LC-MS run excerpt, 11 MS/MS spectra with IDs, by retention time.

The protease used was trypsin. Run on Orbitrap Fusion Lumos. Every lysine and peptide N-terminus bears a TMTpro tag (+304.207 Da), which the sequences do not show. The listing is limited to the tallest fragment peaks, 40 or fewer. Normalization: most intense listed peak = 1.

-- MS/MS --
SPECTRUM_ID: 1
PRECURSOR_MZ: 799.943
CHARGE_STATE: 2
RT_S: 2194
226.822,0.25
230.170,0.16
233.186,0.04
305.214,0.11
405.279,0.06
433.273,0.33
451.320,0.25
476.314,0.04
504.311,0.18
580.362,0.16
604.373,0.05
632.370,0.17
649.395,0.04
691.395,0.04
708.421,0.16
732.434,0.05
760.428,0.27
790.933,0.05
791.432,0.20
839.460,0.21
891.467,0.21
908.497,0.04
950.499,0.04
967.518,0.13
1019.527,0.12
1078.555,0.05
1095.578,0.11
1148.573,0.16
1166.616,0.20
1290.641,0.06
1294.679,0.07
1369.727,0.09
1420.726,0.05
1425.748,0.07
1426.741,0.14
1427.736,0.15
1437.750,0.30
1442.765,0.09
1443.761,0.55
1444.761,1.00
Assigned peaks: 451.320 y1 +K, 580.362 y2 +E, 708.421 y3 +Q, 839.460 y4 +M, 967.518 y5 +Q, 1095.578 y6 +Q, 1166.616 y7 +A, 433.273 b1 +Q, 504.311 b2 +A, 632.370 b3 +Q, 760.428 b4 +Q, 891.467 b5 +M, 1019.527 b6 +Q, 1148.573 b7 +E, 691.395 y3-NH3, 950.499 y5-NH3, 1078.555 y6-NH3, 405.279 a1, 476.314 a2, 604.373 a3, 732.434 a4, 790.933 precursor-H2O^2, 791.432 precursor-NH3^2, 305.214 tag ion
Best hit: QAQQMQEK (prob. 99%)
Intensity explained: 52%
Bond coverage: 7 of 7

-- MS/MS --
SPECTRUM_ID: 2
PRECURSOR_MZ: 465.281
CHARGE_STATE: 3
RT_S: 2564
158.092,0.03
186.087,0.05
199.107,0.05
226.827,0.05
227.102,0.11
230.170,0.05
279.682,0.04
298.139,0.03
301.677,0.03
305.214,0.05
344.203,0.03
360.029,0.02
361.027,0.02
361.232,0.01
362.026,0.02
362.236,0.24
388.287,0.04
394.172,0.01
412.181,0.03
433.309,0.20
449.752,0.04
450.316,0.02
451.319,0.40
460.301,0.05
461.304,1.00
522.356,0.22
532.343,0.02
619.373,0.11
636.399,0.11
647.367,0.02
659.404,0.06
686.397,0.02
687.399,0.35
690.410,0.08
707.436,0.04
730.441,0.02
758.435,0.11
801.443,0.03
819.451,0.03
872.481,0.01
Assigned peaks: 451.319 y1 +K, 522.356 y2 +A, 636.399 y3 +N, 707.436 y4 +A, 362.236 b1 +G, 461.304 b2 +V, 687.399 b4 +PE, 758.435 b5 +A, 872.481 b6 +N, 619.373 y3-NH3, 690.410 y4-NH3, 819.451 y5-NH3, 433.309 a2, 659.404 a4, 730.441 a5, 158.092 AN-CO internal, 186.087 AN internal, 199.107 PE-CO internal, 227.102 PE internal, 298.139 PEA internal, 412.181 PEAN internal, 305.214 tag ion
Best hit: GVPEANAK (prob. 99%)
Intensity explained: 87%
Bond coverage: 6 of 7

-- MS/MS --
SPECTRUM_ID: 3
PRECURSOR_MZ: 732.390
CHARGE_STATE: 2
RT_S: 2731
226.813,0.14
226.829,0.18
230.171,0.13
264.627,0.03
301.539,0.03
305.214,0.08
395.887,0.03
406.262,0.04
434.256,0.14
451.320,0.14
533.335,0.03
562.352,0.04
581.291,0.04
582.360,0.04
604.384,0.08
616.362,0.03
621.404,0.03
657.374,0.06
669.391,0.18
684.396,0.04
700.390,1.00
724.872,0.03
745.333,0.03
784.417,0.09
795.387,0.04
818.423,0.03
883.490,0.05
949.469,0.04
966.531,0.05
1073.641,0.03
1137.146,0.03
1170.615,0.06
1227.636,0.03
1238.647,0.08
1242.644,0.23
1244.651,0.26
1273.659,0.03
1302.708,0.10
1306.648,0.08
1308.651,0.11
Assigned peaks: 451.320 y1 +K, 582.360 y2 +M, 669.391 y3 +S, 784.417 y4 +D, 883.490 y5 +V, 434.256 b1 +E, 581.291 b2 +M(+15.99), 795.387 b4 +VD, 616.362 b3-CH4SO, 818.423 b5-CH4SO, 406.262 a1, 700.390 precursor-CH4SO^2, 305.214 tag ion
Best hit: EM(+15.99)VDSMK (prob. 99%)
Intensity explained: 49%
Bond coverage: 6 of 6

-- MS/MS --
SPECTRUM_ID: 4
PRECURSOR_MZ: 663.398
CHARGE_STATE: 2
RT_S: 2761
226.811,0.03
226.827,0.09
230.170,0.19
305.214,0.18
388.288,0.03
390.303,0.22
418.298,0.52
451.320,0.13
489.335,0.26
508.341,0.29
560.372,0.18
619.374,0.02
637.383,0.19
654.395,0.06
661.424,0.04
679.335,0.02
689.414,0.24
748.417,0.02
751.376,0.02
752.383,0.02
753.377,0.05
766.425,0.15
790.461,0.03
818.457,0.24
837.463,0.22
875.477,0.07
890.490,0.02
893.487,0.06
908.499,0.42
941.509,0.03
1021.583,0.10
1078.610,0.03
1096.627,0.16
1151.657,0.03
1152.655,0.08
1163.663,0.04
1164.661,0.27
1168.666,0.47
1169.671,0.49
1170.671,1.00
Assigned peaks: 451.320 y1 +K, 508.341 y2 +G, 637.383 y3 +E, 766.425 y4 +E, 837.463 y5 +A, 908.499 y6 +A, 418.298 b1 +I, 489.335 b2 +A, 560.372 b3 +A, 689.414 b4 +E, 818.457 b5 +E, 875.477 b6 +G, 619.374 y3-H2O, 748.417 y4-H2O, 890.490 y6-H2O, 390.303 a1, 661.424 a4, 790.461 a5, 654.395 precursor-H2O^2, 305.214 tag ion
Best hit: IAAEEGK (prob. 99%)
Intensity explained: 52%
Bond coverage: 6 of 6

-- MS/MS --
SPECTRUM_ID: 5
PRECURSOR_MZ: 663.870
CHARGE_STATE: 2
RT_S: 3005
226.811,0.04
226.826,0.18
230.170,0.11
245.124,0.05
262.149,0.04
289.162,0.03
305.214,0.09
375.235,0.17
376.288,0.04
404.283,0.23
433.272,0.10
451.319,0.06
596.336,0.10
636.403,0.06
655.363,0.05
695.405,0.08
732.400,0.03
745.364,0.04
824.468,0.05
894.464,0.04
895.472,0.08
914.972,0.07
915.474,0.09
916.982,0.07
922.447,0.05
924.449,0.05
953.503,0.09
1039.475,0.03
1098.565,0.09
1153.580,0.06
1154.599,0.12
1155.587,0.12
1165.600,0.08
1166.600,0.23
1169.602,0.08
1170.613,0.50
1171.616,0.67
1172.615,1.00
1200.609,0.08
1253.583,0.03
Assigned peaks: 262.149 y2 +SR, 375.235 y3 +L, 894.464 y7, 433.272 b1 +Q, 596.336 b2 +Y, 695.405 b3 +V, 245.124 y2-NH3, 655.363 precursor-NH3^2, 305.214 tag ion
Best hit: QYVQELSR (prob. 90%)
Intensity explained: 14%
Bond coverage: 5 of 7

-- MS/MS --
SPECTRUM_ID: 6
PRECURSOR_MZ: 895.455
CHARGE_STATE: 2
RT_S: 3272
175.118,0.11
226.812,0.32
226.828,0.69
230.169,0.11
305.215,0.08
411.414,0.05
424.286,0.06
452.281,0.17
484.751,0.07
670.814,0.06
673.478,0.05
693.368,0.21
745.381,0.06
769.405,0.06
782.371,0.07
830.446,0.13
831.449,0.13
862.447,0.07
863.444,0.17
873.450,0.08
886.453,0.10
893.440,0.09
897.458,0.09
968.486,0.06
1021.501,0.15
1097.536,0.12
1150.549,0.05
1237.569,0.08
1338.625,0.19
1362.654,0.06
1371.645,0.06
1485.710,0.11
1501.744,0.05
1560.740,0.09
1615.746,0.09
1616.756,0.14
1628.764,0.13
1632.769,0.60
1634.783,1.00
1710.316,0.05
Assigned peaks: 175.118 y1 +R, 693.368 y6, 893.440 y8 +AE, 1021.501 y9 +Q, 1150.549 y10 +E, 1237.569 y11 +S, 1338.625 y12 +T, 452.281 b1 +F, 769.405 b4 +TSE, 897.458 b5 +Q, 968.486 b6 +A, 1097.536 b7 +E, 424.286 a1, 886.453 precursor-H2O^2, 305.215 tag ion
Best hit: FTSEQAEGNAIYR (prob. 99%)
Intensity explained: 27%
Bond coverage: 8 of 12

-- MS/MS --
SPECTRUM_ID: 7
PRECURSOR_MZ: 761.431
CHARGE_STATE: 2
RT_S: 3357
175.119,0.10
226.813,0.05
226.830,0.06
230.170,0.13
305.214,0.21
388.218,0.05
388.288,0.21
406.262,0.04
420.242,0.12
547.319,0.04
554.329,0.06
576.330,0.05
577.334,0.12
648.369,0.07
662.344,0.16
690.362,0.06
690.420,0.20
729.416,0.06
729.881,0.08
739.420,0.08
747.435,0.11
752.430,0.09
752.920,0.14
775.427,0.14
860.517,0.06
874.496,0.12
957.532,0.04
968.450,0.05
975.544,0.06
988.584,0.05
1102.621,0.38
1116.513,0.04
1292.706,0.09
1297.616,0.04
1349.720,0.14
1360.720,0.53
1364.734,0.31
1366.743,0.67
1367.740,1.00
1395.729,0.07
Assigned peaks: 175.119 y1 +R, 547.319 y5, 648.369 y6 +T, 747.435 y7 +V, 860.517 y8 +I, 988.584 y9 +Q, 1102.621 y10 +N, 420.242 b1 +D, 662.344 b3 +NQ, 775.427 b4 +I, 874.496 b5 +V, 975.544 b6 +T, 957.532 b6-H2O, 752.430 precursor-H2O^2, 752.920 precursor-NH3^2, 305.214 tag ion
Best hit: DNQIVTLTASR (prob. 99%)
Intensity explained: 31%
Bond coverage: 7 of 10

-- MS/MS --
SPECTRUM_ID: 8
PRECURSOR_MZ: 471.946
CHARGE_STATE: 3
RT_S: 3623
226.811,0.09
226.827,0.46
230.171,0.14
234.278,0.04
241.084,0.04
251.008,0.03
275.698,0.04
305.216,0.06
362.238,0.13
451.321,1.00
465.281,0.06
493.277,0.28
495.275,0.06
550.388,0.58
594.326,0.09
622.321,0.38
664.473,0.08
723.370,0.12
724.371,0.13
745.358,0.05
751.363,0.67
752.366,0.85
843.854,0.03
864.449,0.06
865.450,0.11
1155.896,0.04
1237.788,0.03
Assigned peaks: 451.321 y1 +K, 550.388 y2 +V, 275.698 y2^2, 362.238 b1 +G, 493.277 b2 +M, 622.321 b3 +E, 751.363 b4 +E, 864.449 b5 +I, 465.281 a2, 594.326 a3, 723.370 a4, 305.216 tag ion
Best hit: GMEEIVK (prob. 99%)
Intensity explained: 61%
Bond coverage: 6 of 6

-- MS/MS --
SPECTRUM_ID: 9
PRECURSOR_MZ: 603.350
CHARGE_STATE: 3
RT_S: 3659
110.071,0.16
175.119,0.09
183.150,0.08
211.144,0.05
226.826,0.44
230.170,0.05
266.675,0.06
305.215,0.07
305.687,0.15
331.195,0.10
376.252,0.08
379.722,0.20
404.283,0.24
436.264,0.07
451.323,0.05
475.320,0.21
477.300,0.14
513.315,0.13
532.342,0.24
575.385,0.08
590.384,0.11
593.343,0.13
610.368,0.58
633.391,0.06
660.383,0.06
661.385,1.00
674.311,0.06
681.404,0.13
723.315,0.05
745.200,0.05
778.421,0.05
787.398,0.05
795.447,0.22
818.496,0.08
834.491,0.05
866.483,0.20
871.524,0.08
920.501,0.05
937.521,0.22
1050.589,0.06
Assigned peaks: 175.119 y1 +R, 513.315 y4 +PQL, 610.368 y5 +P, 305.687 y5^2, 681.404 y6 +A, 795.447 y7 +N, 866.483 y8 +A, 937.521 y9 +A, 404.283 b1 +V, 532.342 b2 +Q, 661.385 b3 +E, 871.524 b5 +PL, 593.343 y5-NH3, 778.421 y7-NH3, 920.501 y9-NH3, 633.391 a3, 183.150 PL-CO internal, 211.144 PL internal, 305.215 tag ion
Best hit: VQEPLAANAPPQLR (prob. 99%)
Intensity explained: 63%
Bond coverage: 10 of 13

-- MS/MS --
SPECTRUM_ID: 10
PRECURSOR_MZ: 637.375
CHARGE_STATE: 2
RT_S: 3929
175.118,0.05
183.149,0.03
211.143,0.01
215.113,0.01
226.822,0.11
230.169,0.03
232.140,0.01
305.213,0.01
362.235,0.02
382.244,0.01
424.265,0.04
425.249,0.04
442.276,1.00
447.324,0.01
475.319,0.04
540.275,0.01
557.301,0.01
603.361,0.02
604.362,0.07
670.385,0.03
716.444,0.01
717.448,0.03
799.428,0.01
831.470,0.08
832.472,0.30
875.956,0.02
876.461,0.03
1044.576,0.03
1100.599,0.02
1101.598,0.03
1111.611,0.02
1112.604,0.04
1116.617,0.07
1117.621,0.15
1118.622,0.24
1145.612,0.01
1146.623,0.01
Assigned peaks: 175.118 y1 +R, 232.140 y2 +G, 442.276 y4 +PI, 557.301 y5 +D, 670.385 y6 +I, 799.428 y7 +E, 362.235 b1 +G, 475.319 b2 +I, 604.362 b3 +E, 717.448 b4 +I, 832.472 b5 +D, 215.113 y2-NH3, 424.265 y4-H2O, 425.249 y4-NH3, 540.275 y5-NH3, 447.324 a2, 183.149 PI-CO internal, 211.143 PI internal, 305.213 tag ion
Best hit: GIEIDPIGR (prob. 99%)
Intensity explained: 65%
Bond coverage: 7 of 8

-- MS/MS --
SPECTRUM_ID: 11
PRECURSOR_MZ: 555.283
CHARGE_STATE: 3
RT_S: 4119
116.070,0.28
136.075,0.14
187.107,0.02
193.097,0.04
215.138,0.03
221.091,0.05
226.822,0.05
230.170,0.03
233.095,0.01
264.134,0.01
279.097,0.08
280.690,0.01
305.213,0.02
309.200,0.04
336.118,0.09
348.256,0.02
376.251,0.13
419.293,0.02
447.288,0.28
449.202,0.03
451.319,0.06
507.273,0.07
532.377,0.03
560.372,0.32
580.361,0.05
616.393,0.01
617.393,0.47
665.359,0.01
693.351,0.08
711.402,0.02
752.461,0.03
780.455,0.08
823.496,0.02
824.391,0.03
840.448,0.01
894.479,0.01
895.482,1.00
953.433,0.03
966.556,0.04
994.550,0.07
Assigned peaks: 451.319 y1 +K, 580.361 y2 +E, 711.402 y3 +M, 840.448 y4 +E, 507.273 b2 +SD, 693.351 b3 +W, 824.391 b4 +M, 953.433 b5 +E, 665.359 a3, 305.213 tag ion
Best hit: SDWMEMEK (prob. 90%)
Intensity explained: 10%
Bond coverage: 6 of 7
Another precursor seems to contribute: AALGYDVP (2+), giving 116.070 y1, 215.138 y2, 447.288 b2, 560.372 b3, 617.393 b4, 780.455 b5, 895.482 b6, 994.550 b7